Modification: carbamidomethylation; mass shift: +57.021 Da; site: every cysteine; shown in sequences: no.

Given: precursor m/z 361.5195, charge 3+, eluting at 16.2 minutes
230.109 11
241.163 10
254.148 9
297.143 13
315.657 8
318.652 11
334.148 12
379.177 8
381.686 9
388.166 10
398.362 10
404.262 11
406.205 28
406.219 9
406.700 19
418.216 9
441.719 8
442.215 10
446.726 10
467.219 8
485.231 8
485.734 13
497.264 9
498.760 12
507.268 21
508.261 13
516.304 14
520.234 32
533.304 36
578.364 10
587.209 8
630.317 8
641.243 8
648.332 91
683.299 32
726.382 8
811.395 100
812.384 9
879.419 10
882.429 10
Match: ISAYDETRK (0.99)
Modified residues: none
Calculated monoisotopic mass: 1081.5404 Da
Intensity explained: 46%
Bonds covered: 6 of 8
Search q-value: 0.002
Protein: CTP synthase (glutamine hydrolyzing) (NEF87_001357, A0ABY6HQA9)
Precursor neutral mass: 1081.537 Da
Peak labels: b3-18 254.148 | y3 404.262 | y6^2 406.205 | y7^2 441.719 | y8^2 485.231 | y4 533.304 | y5-18 630.317 | y5 648.332 | y6 811.395 | y7 882.429

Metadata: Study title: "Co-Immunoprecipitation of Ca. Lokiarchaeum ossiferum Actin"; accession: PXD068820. The specimen is from Candidatus Lokiarchaeum ossiferum. Recorded for this sample: material: formaldehyde-crosslinked cell lysate; treatment: IgG beads (control); extract: immunoprecipitation, on-bead digest. Proteins were subjected to digestion with trypsin. Measured on timsTOF HT.